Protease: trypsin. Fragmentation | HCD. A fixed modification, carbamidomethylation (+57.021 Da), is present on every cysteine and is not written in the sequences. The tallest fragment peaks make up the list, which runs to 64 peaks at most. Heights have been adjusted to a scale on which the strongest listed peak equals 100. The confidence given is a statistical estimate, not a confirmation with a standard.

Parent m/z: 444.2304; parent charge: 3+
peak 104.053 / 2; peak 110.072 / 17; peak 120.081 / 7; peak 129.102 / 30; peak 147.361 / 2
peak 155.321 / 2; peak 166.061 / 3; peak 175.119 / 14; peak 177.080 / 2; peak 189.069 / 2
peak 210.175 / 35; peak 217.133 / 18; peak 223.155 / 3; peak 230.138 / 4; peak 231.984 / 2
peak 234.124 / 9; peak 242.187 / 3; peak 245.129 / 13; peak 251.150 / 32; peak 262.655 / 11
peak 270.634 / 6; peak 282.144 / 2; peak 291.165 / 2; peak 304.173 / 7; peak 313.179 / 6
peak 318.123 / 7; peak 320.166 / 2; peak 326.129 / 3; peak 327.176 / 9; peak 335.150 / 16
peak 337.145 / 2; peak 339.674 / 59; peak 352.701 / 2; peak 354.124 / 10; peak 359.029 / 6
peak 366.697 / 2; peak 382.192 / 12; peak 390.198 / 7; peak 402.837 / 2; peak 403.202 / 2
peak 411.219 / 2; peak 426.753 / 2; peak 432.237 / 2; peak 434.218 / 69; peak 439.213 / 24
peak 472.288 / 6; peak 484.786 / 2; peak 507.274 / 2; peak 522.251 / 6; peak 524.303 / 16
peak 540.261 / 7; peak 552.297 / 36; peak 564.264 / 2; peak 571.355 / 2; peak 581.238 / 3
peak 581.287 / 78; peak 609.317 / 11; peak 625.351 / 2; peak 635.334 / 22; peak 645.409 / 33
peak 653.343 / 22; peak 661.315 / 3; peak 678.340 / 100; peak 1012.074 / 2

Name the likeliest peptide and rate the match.
LHMGITPFVCR
Certainty: very high

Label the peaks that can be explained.
104.053	M immonium
110.072	H immonium
120.081	F immonium
175.119	y(1)
189.069	int(MG)
217.133	int(PF-28)
223.155	a(2)
245.129	int(PF)
251.150	b(2)
318.123	y(2)-17
326.129	int(HMG)
327.176	b(6)(2+)
335.150	y(2)
339.674	y(5)(2+)
366.697	b(7)-18(2+)
382.192	b(3)
390.198	y(6)(2+)
403.202	int(MGIT)
411.219	a(4)
434.218	y(3)
439.213	b(4)
524.303	a(5)
552.297	b(5)
564.264	y(4)-17
581.287	y(4)
625.351	a(6)
635.334	b(6)-18
653.343	b(6)
661.315	y(5)-17
678.340	y(5)

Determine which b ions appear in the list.
b2, b3, b4, b5 and b6.

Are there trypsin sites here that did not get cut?
None were missed.

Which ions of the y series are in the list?
y1, y2, y3, y4, y5 and y6.